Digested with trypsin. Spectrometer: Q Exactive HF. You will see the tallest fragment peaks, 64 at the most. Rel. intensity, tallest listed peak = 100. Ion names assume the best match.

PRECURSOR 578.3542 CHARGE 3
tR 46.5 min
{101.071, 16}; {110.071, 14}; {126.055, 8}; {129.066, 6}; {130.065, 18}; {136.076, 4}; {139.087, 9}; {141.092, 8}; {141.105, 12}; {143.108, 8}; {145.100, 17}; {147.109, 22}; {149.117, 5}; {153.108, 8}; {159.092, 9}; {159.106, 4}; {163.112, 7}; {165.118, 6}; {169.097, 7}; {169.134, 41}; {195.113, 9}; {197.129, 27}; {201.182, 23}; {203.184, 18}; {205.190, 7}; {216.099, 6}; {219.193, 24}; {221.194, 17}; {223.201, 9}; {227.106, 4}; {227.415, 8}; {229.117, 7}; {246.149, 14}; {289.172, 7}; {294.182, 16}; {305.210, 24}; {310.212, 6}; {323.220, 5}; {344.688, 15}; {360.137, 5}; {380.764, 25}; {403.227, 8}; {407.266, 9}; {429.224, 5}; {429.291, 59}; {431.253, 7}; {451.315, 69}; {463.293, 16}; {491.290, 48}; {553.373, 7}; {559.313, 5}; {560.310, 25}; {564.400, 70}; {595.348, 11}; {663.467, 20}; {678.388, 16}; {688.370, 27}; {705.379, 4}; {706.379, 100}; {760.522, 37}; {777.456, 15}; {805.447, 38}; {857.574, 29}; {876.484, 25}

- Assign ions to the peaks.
  706.379 [b3]; 564.400 [y2]; 451.315 [y1]; 429.291 [y5^2]; 491.290 [b1]; 169.134 [int(PV-28)]; 805.447 [b4]; 760.522 [y4]; 857.574 [y5]; 197.129 [int(PV)]; 688.370 [b3-18]; 560.310 [b2-18]; 876.484 [b5]; 380.764 [y4^2]; 305.210 [cleaved tag]; 663.467 [y3]; 678.388 [a3]; 294.182 [int(PPV)]; 101.071 [Imm-Q]; 463.293 [a1]; 777.456 [a4]; 407.266 [int(PPVL)]; 159.092 [Imm-W]; 195.113 [int(PP)]; 169.097 [int(AP)]; 310.212 [int(PVL)]

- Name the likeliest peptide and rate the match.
  [iTRAQ8plex]-WSQVAPPVLK[iTRAQ8plex]
P(correct): 0.99

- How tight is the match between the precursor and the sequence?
  Theoretical m/z 578.3572; mass error -5.1 ppm.

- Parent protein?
  ER membrane protein complex subunit 1 (A0A8C2NES5), residues 703 to 712 (shared; other genes: 6).